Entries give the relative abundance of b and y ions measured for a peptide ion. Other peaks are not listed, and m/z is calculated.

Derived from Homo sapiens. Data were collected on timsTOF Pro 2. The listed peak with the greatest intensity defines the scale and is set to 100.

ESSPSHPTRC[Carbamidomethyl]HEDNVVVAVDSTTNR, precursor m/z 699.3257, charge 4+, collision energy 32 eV
1061.559,15 y10
1001.955,95 b18^2
966.437,52 b17^2
962.490,40 y9
916.903,62 b16^2
908.418,16 y16^2
867.368,70 b15^2
863.422,27 y8
817.834,50 b14^2
792.385,100 y7
693.316,99 y6
638.778,73 b11^2
625.258,32 b6
578.289,55 y5
491.257,21 y4
432.215,47 y8^2
304.114,46 b3

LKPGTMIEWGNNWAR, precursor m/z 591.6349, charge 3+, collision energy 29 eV
1145.549,29 y9
1032.465,43 y8
903.422,44 y7
870.475,35 b8
766.359,32 y13^2
741.433,52 b7
717.343,100 y6
660.321,63 y5
628.349,64 b6
546.278,31 y4
432.235,44 y3

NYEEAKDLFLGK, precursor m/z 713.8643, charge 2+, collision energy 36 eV
1223.594,34 b10
1149.615,37 y10
1110.510,17 b9
1020.572,17 y9
891.530,100 y8
850.358,16 b7
820.493,31 y7
735.331,22 b6
692.398,6 y6
607.236,34 b5
577.371,40 y5
536.199,30 b4
464.287,25 y4
407.156,49 b3
317.218,56 y3
278.114,46 b2

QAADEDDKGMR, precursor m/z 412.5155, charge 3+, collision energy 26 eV
965.399,48 y8
930.380,59 b9
850.372,52 y7
721.330,58 y6
606.303,54 y5
518.722,100 y9^2
491.276,68 y4
483.203,87 y8^2
363.181,59 y3
361.169,47 y6^2

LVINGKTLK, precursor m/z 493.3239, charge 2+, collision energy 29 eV
872.556,21 y8
773.488,89 y7
726.451,44 b7
660.404,100 y6
625.403,30 b6
546.361,82 y5
361.245,39 y3

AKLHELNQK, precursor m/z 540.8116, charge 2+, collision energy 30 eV
934.510,49 b8
881.484,37 y7
806.452,84 b7
768.400,80 y6
692.409,17 b6
631.341,100 y5
502.298,90 y4
450.282,50 b4
313.223,53 b3

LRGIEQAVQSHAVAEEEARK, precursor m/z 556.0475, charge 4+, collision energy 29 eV
1226.612,16 y11
1139.580,20 y10
1082.595,33 b10
1002.521,40 y9
995.563,40 b9
931.484,38 y8
867.505,17 b8
832.416,32 y7
795.423,31 b15^2
768.436,43 b7
762.892,35 y14^2
761.379,20 y6
730.902,27 b14^2
727.373,53 y13^2
697.399,27 b6
677.839,59 y12^2
645.849,25 b12^2
632.336,100 y5
613.810,37 y11^2
610.331,29 b11^2
570.294,30 y10^2
569.341,63 b5
503.294,27 y4
501.764,29 y9^2
466.246,4 y8^2
440.298,36 b4
384.722,29 b7^2
374.251,42 y3
349.203,39 b6^2
327.214,32 b3
285.174,38 b5^2
270.192,20 b2

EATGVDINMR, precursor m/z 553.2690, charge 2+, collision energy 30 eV
905.451,56 y8
804.403,79 y7
747.382,53 y6
648.313,61 y5
533.286,94 y4
420.202,100 y3

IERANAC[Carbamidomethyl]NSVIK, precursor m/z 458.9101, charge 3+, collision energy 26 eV
1115.526,52 b10
815.383,6 b7
791.408,35 y7
720.371,100 y6
655.352,43 b6
631.320,79 y11^2
584.315,38 b5
566.798,20 y10^2
560.340,74 y5
558.267,55 b10^2
470.272,60 b4
446.297,33 y4
359.265,52 y3
292.661,38 b5^2
260.197,46 y2

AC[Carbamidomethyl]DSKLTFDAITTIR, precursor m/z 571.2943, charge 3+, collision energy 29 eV
1038.456,14 b9
1037.563,38 y9
936.515,19 y8
923.429,5 b8
820.919,25 y14^2
789.446,42 y7
776.361,22 b7
740.904,100 y13^2
675.313,38 b6
674.420,81 y6
639.874,36 y11^2
603.382,24 y5
562.229,6 b5
519.732,46 b9^2
490.298,66 y4
434.134,49 b4
389.251,48 y3

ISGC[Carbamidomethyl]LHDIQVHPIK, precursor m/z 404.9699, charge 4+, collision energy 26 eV
1086.605,24 y9
949.547,39 y8
783.345,59 b7
680.364,77 y11^2
668.318,51 b6
600.348,77 y10^2
593.377,54 y5
494.309,60 y4
357.250,100 y3

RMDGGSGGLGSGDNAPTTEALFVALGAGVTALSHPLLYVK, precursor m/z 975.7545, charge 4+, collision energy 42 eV
1332.560,14 b15
1284.725,16 y25^2
1185.675,67 y23^2
1135.151,34 y22^2
1070.630,57 y21^2
1046.474,43 b22^2
1035.112,39 y20^2
978.569,47 y19^2
972.939,71 b21^2
956.556,44 y8
916.397,33 b20^2
905.035,40 y18^2
888.399,36 b10
855.501,50 y17^2
831.378,20 b9
819.983,78 y16^2
763.440,37 y15^2
732.465,66 y6
715.310,63 b16^2
699.411,78 y13^2
666.784,67 b15^2
661.272,40 b7
522.329,100 y4
409.245,59 y3
403.176,45 b3

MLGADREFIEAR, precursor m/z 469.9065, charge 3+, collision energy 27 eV
1035.522,3 y8
1033.514,6 b9
920.429,9 b8
764.394,10 y6
644.318,14 b6
638.836,100 y11^2
635.351,27 y5
582.294,86 y10^2
553.783,10 y9^2
518.265,10 y8^2
488.283,14 y4
460.751,14 y7^2
375.199,11 y3
302.153,7 b3
246.156,19 y2

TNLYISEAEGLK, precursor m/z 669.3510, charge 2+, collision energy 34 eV
1236.647,19 y11
1122.604,32 y10
1009.520,47 y9
846.457,76 y8
733.373,69 y7
692.361,25 b6
646.341,46 y6
605.329,26 b5
517.298,41 y5
492.245,28 b4
446.261,34 y4
329.182,100 b3
317.218,22 y3
216.098,37 b2